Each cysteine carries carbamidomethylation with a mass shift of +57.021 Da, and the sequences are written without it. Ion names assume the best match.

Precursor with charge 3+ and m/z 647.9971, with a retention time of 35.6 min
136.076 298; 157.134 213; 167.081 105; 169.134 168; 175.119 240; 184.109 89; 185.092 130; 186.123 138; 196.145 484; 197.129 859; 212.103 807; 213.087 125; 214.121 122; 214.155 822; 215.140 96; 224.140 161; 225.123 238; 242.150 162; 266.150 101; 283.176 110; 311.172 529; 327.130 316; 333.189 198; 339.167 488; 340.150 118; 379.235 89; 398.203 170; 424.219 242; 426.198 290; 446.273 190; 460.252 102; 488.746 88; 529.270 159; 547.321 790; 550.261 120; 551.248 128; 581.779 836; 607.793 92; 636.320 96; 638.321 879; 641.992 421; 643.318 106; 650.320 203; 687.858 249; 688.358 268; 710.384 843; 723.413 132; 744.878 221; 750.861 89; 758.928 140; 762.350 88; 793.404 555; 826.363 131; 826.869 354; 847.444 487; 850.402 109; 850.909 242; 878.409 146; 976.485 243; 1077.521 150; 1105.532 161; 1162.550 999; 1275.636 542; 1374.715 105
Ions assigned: no ion series assigned
Top hit: unassigned

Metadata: The material is from Burkholderia sp. H5.7(2011). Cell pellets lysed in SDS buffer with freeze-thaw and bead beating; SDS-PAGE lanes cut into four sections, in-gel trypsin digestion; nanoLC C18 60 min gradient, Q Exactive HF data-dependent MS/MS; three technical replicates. Sample conditions: strain: SRS-46; genome: SAMN08567954; material: cells; treatment: untreated (no uranium); dose: 0 µM uranium; time: 1 day; medium: 4 M medium with 0.04% yeast extract. Peptides were produced with trypsin as the protease.